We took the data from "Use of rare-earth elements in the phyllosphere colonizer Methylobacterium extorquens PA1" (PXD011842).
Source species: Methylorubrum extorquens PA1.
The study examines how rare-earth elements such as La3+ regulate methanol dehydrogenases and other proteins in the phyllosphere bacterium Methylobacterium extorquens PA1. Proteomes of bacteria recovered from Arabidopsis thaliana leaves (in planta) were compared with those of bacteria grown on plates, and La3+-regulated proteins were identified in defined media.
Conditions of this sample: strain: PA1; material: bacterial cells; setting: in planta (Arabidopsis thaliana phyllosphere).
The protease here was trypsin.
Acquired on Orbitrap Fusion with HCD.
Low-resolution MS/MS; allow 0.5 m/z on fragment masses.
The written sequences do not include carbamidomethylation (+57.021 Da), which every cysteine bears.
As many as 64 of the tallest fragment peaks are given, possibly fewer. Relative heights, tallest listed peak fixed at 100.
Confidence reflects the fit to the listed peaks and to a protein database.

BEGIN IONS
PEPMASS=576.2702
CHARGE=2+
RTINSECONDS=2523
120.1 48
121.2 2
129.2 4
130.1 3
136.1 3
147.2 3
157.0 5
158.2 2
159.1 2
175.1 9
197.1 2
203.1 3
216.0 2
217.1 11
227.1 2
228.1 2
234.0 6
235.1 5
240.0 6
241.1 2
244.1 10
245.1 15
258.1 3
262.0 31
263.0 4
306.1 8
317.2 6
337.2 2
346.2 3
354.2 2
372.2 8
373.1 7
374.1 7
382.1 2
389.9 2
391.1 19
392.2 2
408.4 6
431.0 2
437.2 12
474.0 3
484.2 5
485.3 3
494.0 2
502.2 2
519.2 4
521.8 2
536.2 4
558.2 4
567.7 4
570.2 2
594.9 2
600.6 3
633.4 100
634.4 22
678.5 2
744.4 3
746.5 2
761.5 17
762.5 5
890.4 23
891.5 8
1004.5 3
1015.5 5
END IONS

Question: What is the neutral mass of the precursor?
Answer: The m/z less the proton mass (1.00728), all multiplied by 2, is 1150.526 Da.

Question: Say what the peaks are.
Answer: y1 +R at 175.1 | y2 +M at 306.1 | y3 +M at 437.2 | y4 +V at 536.2 | y5 +P at 633.4 | y5++ at 317.2 | y6 +Q at 761.5 | y7 +E at 890.4 | y8 +N at 1004.5 | b2 +FN at 262.0 | b3 +E at 391.1 | y1-H2O at 157.0 | b2-H2O at 244.1 | b2-NH3 at 245.1 | b4-NH3 at 502.2 | a2 at 234.0 | b3 iso1 at 392.2 | y5 iso1 at 634.4 | y6 iso1 at 762.5 | y7 iso1 at 891.5

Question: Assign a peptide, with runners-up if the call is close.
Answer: FNEQPVMMR - secure

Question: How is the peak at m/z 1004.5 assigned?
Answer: m/z 1004.5 is due to y8, that is, the last 8 residues (NEQPVMMR), charge 1+.

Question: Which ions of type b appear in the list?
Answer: b2 and b3.

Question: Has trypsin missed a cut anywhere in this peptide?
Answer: No missed sites.